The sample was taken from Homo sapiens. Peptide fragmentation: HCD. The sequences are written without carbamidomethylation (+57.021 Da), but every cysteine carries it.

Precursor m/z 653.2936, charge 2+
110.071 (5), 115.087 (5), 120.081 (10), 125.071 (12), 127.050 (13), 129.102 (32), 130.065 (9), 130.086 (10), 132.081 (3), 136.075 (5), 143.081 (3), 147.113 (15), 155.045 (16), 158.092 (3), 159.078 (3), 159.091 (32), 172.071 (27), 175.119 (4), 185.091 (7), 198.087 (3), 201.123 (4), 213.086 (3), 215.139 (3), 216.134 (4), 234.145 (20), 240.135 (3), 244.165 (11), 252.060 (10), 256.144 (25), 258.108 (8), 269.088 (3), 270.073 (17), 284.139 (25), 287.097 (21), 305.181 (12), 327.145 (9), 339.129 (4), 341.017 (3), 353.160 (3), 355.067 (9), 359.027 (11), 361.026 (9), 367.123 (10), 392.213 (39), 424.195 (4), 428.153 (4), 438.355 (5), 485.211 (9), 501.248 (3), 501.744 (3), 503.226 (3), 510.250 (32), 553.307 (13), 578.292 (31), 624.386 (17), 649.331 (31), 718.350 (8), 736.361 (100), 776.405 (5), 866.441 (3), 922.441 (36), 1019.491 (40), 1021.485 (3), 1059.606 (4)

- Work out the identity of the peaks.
  147.113: y1, 234.145: y2, 305.181: y3, 392.213: y4, 578.292: y5, 649.331: y6, 736.361: y7, 922.441: y8, 1019.491: y9, 510.250: y9^2+, 172.071: b2, 287.097: b3, 129.102: y1-H2O, 130.086: y1-NH3, 216.134: y2-H2O, 718.350: y7-H2O, 501.248: y9-H2O^2+, 155.045: b2-NH3, 269.088: b3-H2O, 270.073: b3-NH3, 367.123: b4-NH3, 159.078: int(SA), 185.091: int(DP-CO), 213.086: int(DP), 256.144: int(PW-CO), 284.139: int(PW), 159.091: imm. W

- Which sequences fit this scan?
  #1 GNDPWSAWSASK (prob. 0.99)

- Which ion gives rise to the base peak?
  The peak at m/z 736.361 belongs to y7, i.e. the last 7 residues (SAWSASK), charge 1+.

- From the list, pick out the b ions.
  b2 and b3.